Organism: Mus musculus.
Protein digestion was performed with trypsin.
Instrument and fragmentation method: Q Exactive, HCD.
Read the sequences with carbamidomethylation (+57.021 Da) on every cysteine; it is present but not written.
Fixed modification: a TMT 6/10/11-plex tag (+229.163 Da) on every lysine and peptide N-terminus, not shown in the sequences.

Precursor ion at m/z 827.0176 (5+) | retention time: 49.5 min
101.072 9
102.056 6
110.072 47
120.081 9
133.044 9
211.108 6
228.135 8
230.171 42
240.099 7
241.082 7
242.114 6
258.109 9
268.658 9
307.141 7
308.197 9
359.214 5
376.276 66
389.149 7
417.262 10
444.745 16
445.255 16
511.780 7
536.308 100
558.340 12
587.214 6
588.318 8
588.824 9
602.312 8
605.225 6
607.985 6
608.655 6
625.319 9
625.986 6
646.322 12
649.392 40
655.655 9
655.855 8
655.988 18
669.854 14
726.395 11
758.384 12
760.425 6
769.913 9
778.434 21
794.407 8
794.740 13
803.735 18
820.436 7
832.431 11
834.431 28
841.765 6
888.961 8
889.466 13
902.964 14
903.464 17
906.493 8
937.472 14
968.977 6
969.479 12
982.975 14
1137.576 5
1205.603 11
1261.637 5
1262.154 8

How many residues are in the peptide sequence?
29 amino acid residues.

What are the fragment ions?
376.276: y1 +K; 536.308: y2 +C; 268.658: y2²⁺; 649.392: y3 +L; 778.434: y4 +E; 906.493: y5 +Q; 359.214: b1 +E; 588.318: b6²⁺; 669.854: b7²⁺ +Y; 726.395: b8²⁺ +L; 769.913: b9²⁺ +S; 834.431: b10²⁺ +E; 902.964: b11²⁺ +H; 602.312: b11³⁺; 982.975: b12²⁺ +C; 655.655: b12³⁺; 803.735: b16³⁺; 1261.637: b17²⁺ +I; 760.425: y4-H2O; 889.466: y5-NH3; 444.745: y5-H2O²⁺; 228.135: internal-VQ; 240.099: internal-QE-H2O; 242.114: internal-PGS; 258.109: internal-QE; 308.197: internal-PPL; 389.149: internal-PGSM(ox); 445.255: internal-PPLH; 558.340: internal-PPLHI; 605.225: internal-PGSM(ox)SE; 101.072: imm(Q); 102.056: imm(E); 110.072: imm(H); 133.044: imm(C(cam)); 230.171: intact tag; 588.824: b6²⁺ iso1; 655.988: b12³⁺ iso1; 903.464: b11²⁺ iso1

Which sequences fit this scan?
1. ESEKENYLSEHCPPLHIPGSM(ox)SEVQELCK - 98%

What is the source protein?
Troponin I, fast skeletal muscle (Tnni2, P13412), residues 38 to 66.

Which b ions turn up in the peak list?
b1, b6, b7, b8, b9, b10, b11, b12, b16 and b17.

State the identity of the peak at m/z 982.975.
The peak at m/z 982.975 belongs to b12²⁺, i.e. the first 12 residues (ESEKENYLSEHC), charge 2+.

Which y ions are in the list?
y1, y2, y3, y4 and y5.